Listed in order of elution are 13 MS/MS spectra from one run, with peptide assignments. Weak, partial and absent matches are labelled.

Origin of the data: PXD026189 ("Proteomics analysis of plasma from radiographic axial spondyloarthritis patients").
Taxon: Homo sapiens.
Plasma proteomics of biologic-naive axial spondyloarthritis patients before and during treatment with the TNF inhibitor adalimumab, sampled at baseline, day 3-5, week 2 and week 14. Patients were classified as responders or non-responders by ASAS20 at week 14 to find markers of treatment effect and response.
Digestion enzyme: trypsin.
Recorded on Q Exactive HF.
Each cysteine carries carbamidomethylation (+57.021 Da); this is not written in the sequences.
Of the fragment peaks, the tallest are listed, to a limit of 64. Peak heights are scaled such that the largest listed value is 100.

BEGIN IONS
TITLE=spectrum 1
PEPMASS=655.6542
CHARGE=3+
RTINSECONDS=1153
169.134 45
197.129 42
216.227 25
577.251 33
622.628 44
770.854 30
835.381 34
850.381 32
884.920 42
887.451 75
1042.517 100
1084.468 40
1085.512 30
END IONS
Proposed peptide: VPVEKEQAPHCICANGR
ID confidence: 0.90
Next best: none
Fragment ions: 169.134 is a2 | 197.129 is b2 | 577.251 is y5 | 622.628 is y16+++ | 770.854 is y13++ | 835.381 is y14++ | 850.381 is y7 | 884.920 is y15++ | 1084.468 is y9

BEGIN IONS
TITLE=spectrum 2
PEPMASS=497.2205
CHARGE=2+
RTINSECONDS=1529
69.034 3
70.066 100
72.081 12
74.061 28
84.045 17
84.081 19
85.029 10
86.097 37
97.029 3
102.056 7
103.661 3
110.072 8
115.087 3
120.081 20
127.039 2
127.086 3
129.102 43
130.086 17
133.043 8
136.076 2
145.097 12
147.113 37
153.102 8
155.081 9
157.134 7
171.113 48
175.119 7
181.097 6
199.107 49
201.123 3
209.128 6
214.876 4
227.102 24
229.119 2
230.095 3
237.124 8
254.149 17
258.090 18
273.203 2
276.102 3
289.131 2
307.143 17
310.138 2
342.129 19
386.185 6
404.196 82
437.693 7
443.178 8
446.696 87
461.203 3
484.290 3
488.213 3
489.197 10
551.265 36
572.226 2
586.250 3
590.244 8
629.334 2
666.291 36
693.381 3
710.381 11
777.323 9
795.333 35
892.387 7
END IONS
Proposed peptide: TPEN(deam)FPCK
ID confidence: 0.99
Next best: none
Fragment ions: 70.066 is imm(P) | 74.061 is a1 | 84.045 is imm(E-H2O) | 84.081 is imm(K-NH3) | 102.056 is imm(E) | 120.081 is imm(F) | 129.102 is y1-H2O | 130.086 is y1-NH3 | 133.043 is imm(C(cam)) | 147.113 is y1 | 171.113 is a2 | 181.097 is b2-H2O | 199.107 is b2 | 227.102 is internal PE | 230.095 is internal PC-CO | 258.090 is internal PC | 289.131 is y2-H2O | 307.143 is y2 | 310.138 is b3-H2O | 342.129 is internal PEN(deam) | 386.185 is y3-H2O | 404.196 is y3 | 437.693 is y7-H2O++ | 443.178 is b4 | 446.696 is y7++ | 488.213 is precursor-H2O++ | 489.197 is internal PEN(deam)F | 551.265 is y4 | 586.250 is internal PEN(deam)FP | 590.244 is b5 | 666.291 is y5 | 777.323 is y6-H2O | 795.333 is y6 | 892.387 is y7

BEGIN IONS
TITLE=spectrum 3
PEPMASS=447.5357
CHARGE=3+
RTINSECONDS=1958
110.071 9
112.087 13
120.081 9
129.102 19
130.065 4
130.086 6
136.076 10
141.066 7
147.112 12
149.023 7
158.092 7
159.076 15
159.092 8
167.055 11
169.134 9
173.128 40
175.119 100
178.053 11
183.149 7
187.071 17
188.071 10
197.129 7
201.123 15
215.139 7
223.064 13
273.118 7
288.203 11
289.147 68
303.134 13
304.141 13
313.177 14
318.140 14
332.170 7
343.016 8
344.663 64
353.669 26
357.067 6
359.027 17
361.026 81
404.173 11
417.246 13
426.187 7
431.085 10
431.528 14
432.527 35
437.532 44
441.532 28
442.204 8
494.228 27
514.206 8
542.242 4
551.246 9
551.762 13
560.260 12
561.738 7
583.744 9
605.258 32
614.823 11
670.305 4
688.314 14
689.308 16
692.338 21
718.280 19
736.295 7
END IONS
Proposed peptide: LSPLGEEMRDR, carrying a calcium ion in place of two protons (+37.947 Da) at an undetermined site
ID confidence: 0.30
Next best: none
Fragment ions: 112.087 is imm(R-NH3) | 158.092 is y1-NH3 | 173.128 is a2 | 175.119 is y1 | 201.123 is b2 | 273.118 is y2-NH3 | 289.147 is y4++ | 344.663 is y5-H2O++ | 353.669 is y5++ | 441.532 is precursor-H2O+++ | 560.260 is y4-NH3 | 561.738 is y9-H2O++ | 583.744 is b10++ | 605.258 is y10-H2O++ | 688.314 is y5-H2O | 689.308 is y5-NH3

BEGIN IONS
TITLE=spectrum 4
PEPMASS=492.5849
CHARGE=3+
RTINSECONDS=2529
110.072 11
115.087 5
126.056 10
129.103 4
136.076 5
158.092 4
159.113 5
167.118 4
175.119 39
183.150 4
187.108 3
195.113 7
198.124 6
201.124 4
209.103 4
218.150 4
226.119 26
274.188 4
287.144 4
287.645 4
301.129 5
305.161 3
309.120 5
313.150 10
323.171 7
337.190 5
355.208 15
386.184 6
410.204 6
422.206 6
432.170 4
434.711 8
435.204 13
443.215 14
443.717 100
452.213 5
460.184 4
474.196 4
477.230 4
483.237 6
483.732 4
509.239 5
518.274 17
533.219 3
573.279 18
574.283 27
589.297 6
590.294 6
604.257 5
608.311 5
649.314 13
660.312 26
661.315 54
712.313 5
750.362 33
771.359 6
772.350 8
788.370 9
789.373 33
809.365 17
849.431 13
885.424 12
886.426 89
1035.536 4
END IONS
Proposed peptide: no reliable match

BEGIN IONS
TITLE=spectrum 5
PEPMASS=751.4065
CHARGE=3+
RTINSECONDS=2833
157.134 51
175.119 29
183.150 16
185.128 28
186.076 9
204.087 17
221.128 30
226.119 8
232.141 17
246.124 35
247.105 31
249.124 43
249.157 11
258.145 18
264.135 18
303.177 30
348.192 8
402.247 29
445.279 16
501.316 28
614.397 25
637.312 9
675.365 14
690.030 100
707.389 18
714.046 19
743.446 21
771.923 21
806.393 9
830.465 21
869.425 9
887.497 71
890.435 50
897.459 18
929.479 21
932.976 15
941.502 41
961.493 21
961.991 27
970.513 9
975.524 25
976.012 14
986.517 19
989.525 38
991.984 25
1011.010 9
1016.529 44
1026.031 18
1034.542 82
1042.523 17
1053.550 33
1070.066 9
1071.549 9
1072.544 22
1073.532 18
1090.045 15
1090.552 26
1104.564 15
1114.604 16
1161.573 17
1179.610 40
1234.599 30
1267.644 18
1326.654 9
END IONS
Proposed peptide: LAPLAEDVRGNLRGN(deam)TEGLQK
ID confidence: 0.35
Next best: none
Fragment ions: 157.134 is a2 | 185.128 is b2 | 258.145 is y2-NH3 | 445.279 is y4 | 675.365 is y6 | 690.030 is y19+++ | 771.923 is y14++ | 929.479 is y17++ | 932.976 is b18++ | 989.525 is b19++ | 1026.031 is y19-NH3++ | 1034.542 is y19++ | 1053.550 is b20++ | 1070.066 is y20++

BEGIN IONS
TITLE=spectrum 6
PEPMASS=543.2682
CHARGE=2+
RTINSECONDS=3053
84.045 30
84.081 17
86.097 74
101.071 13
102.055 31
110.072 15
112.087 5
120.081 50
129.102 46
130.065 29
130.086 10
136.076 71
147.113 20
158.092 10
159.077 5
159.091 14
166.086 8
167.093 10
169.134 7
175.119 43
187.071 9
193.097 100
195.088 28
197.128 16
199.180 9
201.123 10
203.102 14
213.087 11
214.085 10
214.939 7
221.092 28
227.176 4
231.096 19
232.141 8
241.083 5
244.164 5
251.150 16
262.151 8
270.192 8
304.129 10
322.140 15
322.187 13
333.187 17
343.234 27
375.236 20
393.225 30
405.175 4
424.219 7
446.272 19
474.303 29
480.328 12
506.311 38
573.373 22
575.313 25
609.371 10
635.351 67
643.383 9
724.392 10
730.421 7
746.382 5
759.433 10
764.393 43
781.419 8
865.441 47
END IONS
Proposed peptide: GYTQ(deam)Q(deam)LAFR
ID confidence: 0.99
Next best: none
Fragment ions: 86.097 is imm(L/I) | 112.087 is imm(R-NH3) | 120.081 is imm(F) | 136.076 is imm(Y) | 158.092 is y1-NH3 | 175.119 is y1 | 193.097 is a2 | 203.102 is internal TQ(deam)-CO | 213.087 is internal TQ(deam)-H2O | 221.092 is b2 | 231.096 is internal TQ(deam) | 304.129 is b3-H2O | 322.140 is b3 | 322.187 is y2 | 393.225 is y3 | 424.219 is y7-H2O++ | 506.311 is y4 | 635.351 is y5 | 764.393 is y6 | 865.441 is y7

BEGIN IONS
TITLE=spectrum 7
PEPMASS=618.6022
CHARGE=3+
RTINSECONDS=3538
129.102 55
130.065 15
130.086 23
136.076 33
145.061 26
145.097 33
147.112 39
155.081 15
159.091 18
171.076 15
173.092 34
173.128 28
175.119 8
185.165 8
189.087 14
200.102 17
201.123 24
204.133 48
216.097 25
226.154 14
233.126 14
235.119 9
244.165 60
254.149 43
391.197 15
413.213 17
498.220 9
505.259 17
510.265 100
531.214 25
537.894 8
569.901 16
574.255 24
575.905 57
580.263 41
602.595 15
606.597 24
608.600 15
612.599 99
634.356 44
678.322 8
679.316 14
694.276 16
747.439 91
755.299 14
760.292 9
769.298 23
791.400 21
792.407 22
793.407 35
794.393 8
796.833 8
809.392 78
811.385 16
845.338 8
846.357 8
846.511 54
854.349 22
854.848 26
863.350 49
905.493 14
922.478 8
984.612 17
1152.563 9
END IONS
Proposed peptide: DSGRDYVSQFEGSALGK with a calcium ion in place of two protons (+37.947 Da) (unlocalised)
ID confidence: 0.40
Next best: none
Fragment ions: 129.102 is y1-H2O | 130.086 is y1-NH3 | 136.076 is imm(Y) | 147.112 is y1 | 204.133 is y2 | 216.097 is internal GSA | 531.214 is b5 | 580.263 is y16+++ | 612.599 is precursor-H2O+++ | 694.276 is b6 | 760.292 is b14-H2O++ | 769.298 is b14++ | 845.338 is b16-H2O++ | 846.357 is y8 | 854.349 is b16++ | 854.848 is b16++ M+1 | 863.350 is b8-NH3

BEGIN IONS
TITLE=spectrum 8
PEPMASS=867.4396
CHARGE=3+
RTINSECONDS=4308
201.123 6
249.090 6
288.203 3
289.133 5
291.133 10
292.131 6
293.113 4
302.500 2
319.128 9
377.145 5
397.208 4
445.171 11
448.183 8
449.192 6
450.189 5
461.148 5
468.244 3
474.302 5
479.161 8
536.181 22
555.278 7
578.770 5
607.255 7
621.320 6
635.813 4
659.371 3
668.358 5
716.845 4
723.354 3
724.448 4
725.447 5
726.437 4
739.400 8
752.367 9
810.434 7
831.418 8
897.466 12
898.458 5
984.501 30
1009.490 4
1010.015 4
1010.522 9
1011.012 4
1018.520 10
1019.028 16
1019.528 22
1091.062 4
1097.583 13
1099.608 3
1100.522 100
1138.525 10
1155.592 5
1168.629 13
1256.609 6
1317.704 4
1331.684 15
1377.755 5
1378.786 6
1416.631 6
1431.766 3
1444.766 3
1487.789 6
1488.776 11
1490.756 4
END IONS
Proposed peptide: GAYQNN(deam)EIKHIYAISSAALSASYK
ID confidence: 0.50
Next best: GAYQN(deam)NEIKHIYAISSAALSASYK (0.40)
Localization is not certain.
Fragment ions, taking the likeliest candidate: 292.131 is b3 | 397.208 is y3 | 468.244 is y4 | 555.278 is y5 | 578.770 is b10++ | 668.358 is y6 | 716.845 is b12++ | 739.400 is y7 | 752.367 is b13++ | 810.434 is y8 | 897.466 is y9 | 984.501 is y10 | 1091.062 is y20++ | 1097.583 is y11 | 1138.525 is b10-H2O | 1168.629 is y12 | 1331.684 is y13 | 1444.766 is y14

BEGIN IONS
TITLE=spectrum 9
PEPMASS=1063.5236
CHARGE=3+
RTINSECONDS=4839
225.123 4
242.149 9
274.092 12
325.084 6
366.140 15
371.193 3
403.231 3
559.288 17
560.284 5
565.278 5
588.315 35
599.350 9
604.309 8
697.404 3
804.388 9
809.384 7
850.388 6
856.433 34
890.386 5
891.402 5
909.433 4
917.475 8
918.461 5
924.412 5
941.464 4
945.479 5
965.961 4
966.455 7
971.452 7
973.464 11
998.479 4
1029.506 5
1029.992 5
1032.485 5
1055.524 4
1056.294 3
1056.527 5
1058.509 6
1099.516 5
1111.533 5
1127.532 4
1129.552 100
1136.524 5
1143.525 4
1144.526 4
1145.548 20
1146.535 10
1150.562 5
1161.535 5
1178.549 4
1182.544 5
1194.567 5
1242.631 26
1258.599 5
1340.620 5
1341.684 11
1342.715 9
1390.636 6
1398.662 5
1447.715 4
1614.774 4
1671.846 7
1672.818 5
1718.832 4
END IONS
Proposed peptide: KKEVYM(diox)PSSIFQDDFVIPDISEPGTWK
ID confidence: 0.30
Next best: none
Fragment ions: 565.278 is y10++ | 588.315 is y5 | 804.388 is y7 | 917.475 is y8 | 924.412 is b15++ | 1032.485 is y9 | 1111.533 is y10-H2O | 1127.532 is b19-H2O++ | 1129.552 is y10 | 1136.524 is b19++ | 1242.631 is y11 | 1340.620 is b23-H2O++ | 1341.684 is y12 | 1718.832 is y15

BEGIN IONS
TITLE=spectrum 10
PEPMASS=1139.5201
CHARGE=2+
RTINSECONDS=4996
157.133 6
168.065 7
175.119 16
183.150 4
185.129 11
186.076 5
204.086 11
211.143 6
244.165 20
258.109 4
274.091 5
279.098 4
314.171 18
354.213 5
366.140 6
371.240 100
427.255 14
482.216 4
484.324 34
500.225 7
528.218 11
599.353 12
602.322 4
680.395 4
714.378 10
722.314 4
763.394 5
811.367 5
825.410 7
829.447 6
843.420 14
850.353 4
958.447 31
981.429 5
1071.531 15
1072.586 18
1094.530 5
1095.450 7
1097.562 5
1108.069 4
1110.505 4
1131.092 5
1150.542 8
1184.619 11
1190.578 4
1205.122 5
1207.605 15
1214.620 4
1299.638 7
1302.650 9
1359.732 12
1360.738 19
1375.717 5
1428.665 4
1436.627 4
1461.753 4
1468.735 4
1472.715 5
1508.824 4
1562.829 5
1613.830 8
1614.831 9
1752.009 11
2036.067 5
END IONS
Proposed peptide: ALEILQEEDLIDEDDIPVR + an iron(III) ion in place of three protons (+52.911 Da) (site open)
ID confidence: 0.90
Next best: none
Fragment ions: 157.133 is a2 | 175.119 is y1 | 183.150 is internal IP-CO | 185.129 is b2 | 211.143 is internal IP | 314.171 is b3 | 354.213 is y3-NH3 | 371.240 is y3 | 427.255 is b4 | 484.324 is y4 | 599.353 is y5 | 714.378 is y6 | 825.410 is y7-H2O | 843.420 is y7 | 850.353 is b7 | 958.447 is y8 | 1071.531 is y9 | 1184.619 is y10 | 1299.638 is y11

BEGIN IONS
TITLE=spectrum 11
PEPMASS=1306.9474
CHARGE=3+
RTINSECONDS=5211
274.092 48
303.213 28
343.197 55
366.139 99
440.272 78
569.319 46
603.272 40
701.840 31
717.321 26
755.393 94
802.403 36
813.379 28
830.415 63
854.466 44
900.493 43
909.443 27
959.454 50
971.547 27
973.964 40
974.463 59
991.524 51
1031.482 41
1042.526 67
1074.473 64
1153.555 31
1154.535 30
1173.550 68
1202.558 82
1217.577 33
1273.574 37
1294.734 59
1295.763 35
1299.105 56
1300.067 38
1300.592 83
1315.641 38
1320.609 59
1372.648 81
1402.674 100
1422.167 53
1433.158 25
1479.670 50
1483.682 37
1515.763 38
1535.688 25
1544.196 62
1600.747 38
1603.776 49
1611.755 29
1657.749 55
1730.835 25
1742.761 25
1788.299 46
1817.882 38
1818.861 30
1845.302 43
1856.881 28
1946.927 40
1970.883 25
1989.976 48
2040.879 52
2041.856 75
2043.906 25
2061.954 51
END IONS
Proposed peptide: VKDMENLEDVFYQMIDESQSLSLCGMVWEHRK as its M+2 isotope
ID confidence: 0.99
Next best: none
Fragment ions: 303.213 is y2 | 343.197 is b3 | 440.272 is y3 | 569.319 is y4 | 603.272 is b5 | 701.840 is y11++ | 717.321 is b6 | 755.393 is y5 | 813.379 is b7-NH3 | 830.415 is b7 | 854.466 is y6 | 909.443 is y15++ | 959.454 is b8 | 973.964 is y16++ | 974.463 is y16++ M+1 | 1031.482 is y17++ | 1042.526 is y8 | 1074.473 is b9 | 1153.555 is y19++ | 1173.550 is b10 | 1202.558 is y9 | 1217.577 is y20++ | 1299.105 is y21++ | 1300.592 is precursor-NH3+++ | 1315.641 is y10 | 1320.609 is b11 | 1372.648 is y22++ | 1402.674 is y11 | 1422.167 is y23++ | 1479.670 is y24++ | 1483.682 is b12 | 1515.763 is y12 | 1535.688 is y25-NH3++ | 1544.196 is y25++ | 1600.747 is y26++ | 1611.755 is b13 | 1657.749 is y27++ | 1730.835 is y14 | 1742.761 is b14 | 1817.882 is y15 | 1845.302 is y30++ | 1946.927 is y16 | 1970.883 is b16 | 2043.906 is y17-H2O | 2061.954 is y17

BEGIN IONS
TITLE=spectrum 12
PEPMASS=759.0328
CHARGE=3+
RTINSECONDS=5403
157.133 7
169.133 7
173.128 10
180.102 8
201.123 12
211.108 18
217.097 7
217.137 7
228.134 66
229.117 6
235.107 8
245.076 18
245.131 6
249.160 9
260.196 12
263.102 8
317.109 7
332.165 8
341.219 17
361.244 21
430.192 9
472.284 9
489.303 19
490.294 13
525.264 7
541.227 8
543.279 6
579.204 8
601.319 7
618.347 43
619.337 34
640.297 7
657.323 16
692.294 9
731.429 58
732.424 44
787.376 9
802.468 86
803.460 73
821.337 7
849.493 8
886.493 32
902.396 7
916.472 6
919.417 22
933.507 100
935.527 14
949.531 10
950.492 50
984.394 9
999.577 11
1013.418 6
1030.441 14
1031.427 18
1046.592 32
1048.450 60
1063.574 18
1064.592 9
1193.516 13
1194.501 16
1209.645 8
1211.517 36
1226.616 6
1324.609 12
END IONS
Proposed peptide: VQLSNDFDEYIM(ox)AIEQ(deam)TIK as its M+1 isotope
ID confidence: 0.90
Next best: none
Fragment ions: 173.128 is internal LS-CO | 201.123 is internal LS | 211.108 is b2-NH3 | 228.134 is b2 | 235.107 is internal DF-CO | 245.076 is internal DE | 260.196 is y2 | 263.102 is internal DF | 317.109 is internal SND | 332.165 is internal IM(ox)A | 341.219 is b3 | 361.244 is y3 | 430.192 is internal LSND | 472.284 is y4-H2O | 490.294 is y4 | 525.264 is b5-NH3 | 601.319 is y5-H2O | 619.337 is y5 | 640.297 is b6-NH3 | 657.323 is b6 | 732.424 is y6 | 787.376 is b7-NH3 | 803.460 is y7 | 886.493 is y8-CH4SO | 902.396 is b8-NH3 | 919.417 is b8 | 950.492 is y8 | 999.577 is y9-CH4SO | 1030.441 is b9-H2O | 1031.427 is b9-NH3 | 1048.450 is b9 | 1063.574 is y9 | 1193.516 is b10-H2O | 1194.501 is b10-NH3 | 1211.517 is b10 | 1226.616 is y10 | 1324.609 is b11

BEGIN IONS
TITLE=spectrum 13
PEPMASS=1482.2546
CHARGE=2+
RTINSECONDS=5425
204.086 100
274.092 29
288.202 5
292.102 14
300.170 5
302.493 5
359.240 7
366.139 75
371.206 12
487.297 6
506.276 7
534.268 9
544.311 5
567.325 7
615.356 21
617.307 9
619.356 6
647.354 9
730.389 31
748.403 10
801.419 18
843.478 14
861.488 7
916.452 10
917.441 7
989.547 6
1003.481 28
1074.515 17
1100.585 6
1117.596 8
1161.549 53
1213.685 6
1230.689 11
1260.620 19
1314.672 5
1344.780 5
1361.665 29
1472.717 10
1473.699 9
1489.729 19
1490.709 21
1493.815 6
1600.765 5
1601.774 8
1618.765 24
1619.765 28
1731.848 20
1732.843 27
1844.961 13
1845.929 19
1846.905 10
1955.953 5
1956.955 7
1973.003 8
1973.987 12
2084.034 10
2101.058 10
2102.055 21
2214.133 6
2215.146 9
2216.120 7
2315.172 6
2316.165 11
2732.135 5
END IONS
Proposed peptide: LWAYLTIQQ(deam)LLEQTVSASDADQQALR as its M+1 isotope
ID confidence: 0.85
Next best: none
Fragment ions: 288.202 is y2 | 300.170 is b2 | 359.240 is y3 | 371.206 is b3 | 487.297 is y4 | 506.276 is a4 | 534.268 is b4 | 615.356 is y5 | 619.356 is a5 | 647.354 is b5 | 730.389 is y6 | 748.403 is b6 | 801.419 is y7 | 843.478 is b7-H2O | 861.488 is b7 | 916.452 is y8 | 989.547 is b8 | 1003.481 is y9 | 1074.515 is y10 | 1100.585 is b9-H2O | 1161.549 is y11 | 1260.620 is y12 | 1361.665 is y13 | 1472.717 is y14-NH3 | 1489.729 is y14 | 1600.765 is y15-H2O | 1601.774 is y15-H2O M+1 | 1618.765 is y15 | 1619.765 is y15 M+1 | 1731.848 is y16 | 1732.843 is y16 M+1 | 1955.953 is y18-H2O | 1956.955 is y18-NH3 | 1973.987 is y18 | 2084.034 is y19-H2O | 2102.055 is y19 | 2215.146 is y20 | 2216.120 is b20-NH3 | 2316.165 is y21